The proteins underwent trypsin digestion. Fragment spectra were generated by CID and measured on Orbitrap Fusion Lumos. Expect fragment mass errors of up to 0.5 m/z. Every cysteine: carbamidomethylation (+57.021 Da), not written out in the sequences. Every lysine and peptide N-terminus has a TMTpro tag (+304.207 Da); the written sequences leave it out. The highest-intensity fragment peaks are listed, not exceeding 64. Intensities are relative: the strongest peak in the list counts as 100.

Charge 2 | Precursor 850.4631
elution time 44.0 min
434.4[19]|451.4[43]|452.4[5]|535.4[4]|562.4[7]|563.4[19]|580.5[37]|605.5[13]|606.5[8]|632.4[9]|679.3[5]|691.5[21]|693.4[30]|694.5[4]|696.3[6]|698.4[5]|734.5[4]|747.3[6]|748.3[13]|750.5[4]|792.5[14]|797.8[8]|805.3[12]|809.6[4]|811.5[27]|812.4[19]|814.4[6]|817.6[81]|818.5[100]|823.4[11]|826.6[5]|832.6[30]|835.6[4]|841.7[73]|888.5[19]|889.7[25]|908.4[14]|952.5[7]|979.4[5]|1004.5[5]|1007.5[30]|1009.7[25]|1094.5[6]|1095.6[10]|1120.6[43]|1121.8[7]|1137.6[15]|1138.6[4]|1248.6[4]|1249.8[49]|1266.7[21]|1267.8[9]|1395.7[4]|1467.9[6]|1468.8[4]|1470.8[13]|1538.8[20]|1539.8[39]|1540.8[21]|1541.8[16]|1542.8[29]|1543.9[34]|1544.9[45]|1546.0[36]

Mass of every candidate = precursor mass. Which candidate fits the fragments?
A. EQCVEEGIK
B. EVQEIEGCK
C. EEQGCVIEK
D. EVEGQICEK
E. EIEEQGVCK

Selected: C, EEQGCVIEK. Matches (b and y ions) = 7 for A, 5 for B, 16 for C, 6 for D and 5 for E.

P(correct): 99%
Fragment assignments: 434.4 = b1 | 451.4 = y1 | 452.4 = y1 13C | 535.4 = a2 | 562.4 = y2-H2O | 563.4 = b2 | 580.5 = y2 | 691.5 = b3 | 693.4 = y3 | 694.5 = y3 13C | 748.3 = b4 | 792.5 = y4 | 841.7 = parent-H2O 2+ | 908.4 = b5 | 952.5 = y5 | 1007.5 = b6 | 1009.7 = y6 | 1120.6 = b7 | 1121.8 = b7 13C | 1137.6 = y7 | 1138.6 = y7 13C | 1249.8 = b8 | 1266.7 = y8 | 1267.8 = y8 13C